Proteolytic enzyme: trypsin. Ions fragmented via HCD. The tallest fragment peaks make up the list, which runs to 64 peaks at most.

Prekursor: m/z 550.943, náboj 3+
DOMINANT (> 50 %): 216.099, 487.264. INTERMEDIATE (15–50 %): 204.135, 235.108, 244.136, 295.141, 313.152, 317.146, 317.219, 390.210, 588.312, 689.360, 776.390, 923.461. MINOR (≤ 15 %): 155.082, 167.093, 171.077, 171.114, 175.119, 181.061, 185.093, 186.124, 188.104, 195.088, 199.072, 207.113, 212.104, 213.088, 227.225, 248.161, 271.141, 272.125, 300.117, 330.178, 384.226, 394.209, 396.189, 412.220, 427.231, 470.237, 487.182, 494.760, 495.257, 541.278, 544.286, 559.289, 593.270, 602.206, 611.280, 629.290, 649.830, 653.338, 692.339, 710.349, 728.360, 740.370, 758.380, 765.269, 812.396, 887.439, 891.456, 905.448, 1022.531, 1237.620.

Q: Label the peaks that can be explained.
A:
175.119: y1 +R
390.210: y4 +GGT
487.264: y5 +P
244.136: y5++
588.312: y6 +T
689.360: y7 +T
776.390: y8 +S
923.461: y9 +F
1022.531: y10 +V
1237.620: y13 +GGT
216.099: b2 +SQ
317.146: b3 +T
629.290: b7
728.360: b8 +V
470.237: y5-NH3
758.380: y8-H2O
905.448: y9-H2O
199.072: b2-NH3
300.117: b3-NH3
396.189: b4-H2O
611.280: b7-H2O
710.349: b8-H2O
188.104: a2
155.082: int PG
207.113: int FS-CO
212.104: int PGG
235.108: int FS
313.152: int TPGG
412.220: int PGGTV
559.289: int PGGTVF

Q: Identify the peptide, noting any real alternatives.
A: SQTPGGTVFSTTPGGTR
Reliability: 0.99

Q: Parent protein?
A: Eukaryotic translation initiation factor 4E-binding protein 3 (eif4ebp3, Q5U3D2), residues 30 to 46.

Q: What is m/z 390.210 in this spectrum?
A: The annotation at m/z 390.210 is y4, which stands for the last 4 residues (GGTR), charge 1+.